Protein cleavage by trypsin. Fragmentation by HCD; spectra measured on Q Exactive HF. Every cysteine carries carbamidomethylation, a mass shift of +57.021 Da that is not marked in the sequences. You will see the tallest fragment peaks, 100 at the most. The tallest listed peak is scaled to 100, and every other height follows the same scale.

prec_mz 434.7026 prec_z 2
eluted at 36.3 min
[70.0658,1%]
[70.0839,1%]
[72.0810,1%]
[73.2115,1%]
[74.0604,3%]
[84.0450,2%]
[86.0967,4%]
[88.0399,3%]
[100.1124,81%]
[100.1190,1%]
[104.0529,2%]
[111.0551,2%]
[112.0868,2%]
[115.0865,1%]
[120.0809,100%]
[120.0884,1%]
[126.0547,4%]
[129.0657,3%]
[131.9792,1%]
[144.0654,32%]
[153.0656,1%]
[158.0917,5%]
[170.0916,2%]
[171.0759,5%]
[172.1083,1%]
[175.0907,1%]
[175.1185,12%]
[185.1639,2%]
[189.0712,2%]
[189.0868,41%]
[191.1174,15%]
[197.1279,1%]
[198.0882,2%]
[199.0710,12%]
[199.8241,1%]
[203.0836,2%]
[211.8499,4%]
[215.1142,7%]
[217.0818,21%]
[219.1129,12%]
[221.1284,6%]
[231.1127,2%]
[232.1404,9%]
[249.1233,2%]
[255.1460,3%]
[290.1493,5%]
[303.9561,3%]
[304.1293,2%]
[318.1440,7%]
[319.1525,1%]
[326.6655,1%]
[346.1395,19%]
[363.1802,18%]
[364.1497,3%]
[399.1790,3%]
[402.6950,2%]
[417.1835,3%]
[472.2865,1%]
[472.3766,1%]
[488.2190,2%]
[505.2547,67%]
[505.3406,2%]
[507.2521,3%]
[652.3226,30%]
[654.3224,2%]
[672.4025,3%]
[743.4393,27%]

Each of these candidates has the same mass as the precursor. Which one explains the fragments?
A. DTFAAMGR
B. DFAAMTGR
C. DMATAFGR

Answer: A
b and y ion matches: 8 for A, 2 for B and 2 for C.

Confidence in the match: 99%
Annotated peaks: 120.0809 (immonium F), 505.2547 (y5), 189.0868 (a2), 652.3226 (y6), 217.0818 (b2), 346.1395 (b3-18), 363.1802 (y3), 191.1174 (internal-FA-28), 219.1129 (internal-FA), 175.1185 (y1), 199.0710 (b2-18), 232.1404 (y2), 215.1142 (y2-17), 221.1284 (internal-TF-28), 158.0917 (y1-17), 290.1493 (internal-FAA), 364.1497 (b3), 88.0399 (a1), 74.0604 (immonium T), 249.1233 (internal-TF), 112.0868 (immonium R-17), 104.0529 (immonium M), 231.1127 (internal-TF-18), 203.0836 (internal-AM), 326.6655 (y6^2), 175.0907 (internal-AM-28)